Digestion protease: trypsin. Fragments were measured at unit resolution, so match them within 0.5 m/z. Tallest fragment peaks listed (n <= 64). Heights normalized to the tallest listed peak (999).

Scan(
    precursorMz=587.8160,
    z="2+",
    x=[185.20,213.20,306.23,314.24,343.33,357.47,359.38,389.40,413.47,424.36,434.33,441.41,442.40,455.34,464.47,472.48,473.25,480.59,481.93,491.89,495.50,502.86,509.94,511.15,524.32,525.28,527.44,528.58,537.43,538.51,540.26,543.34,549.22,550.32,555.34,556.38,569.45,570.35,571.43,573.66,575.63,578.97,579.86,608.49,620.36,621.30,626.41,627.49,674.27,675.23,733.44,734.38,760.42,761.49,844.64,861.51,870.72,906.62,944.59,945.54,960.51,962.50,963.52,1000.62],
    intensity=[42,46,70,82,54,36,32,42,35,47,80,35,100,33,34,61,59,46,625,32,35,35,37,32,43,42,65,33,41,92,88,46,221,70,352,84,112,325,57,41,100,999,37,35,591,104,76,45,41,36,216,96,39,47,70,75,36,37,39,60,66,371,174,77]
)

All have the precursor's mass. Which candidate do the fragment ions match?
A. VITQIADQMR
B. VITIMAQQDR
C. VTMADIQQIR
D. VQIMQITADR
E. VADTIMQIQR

Best fit: A
The b and y ion matches total 15 for A, 7 for B, 2 for C, 4 for D and 4 for E.

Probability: 99%
Matched peaks: a2 = 185.20; b2 = 213.20; y2 = 306.23; b3 = 314.24; b4-H2O = 424.36; y3 = 434.33; b4 = 442.40; y8 2+ = 481.93; a5 = 527.44; b5-H2O = 537.43; y9 2+ = 538.51; y4 = 549.22; y4 isotope = 550.32; b5 = 555.34; b5 isotope = 556.38; parent-H2O 2+ = 578.97; b6-H2O = 608.49; y5 = 620.36; y5 isotope = 621.30; b6 = 626.41; y6 = 733.44; y6 isotope = 734.38; y7 = 861.51; y8-H2O = 944.59; y8-NH3 = 945.54; y8 = 962.50; y8 isotope = 963.52; b9 = 1000.62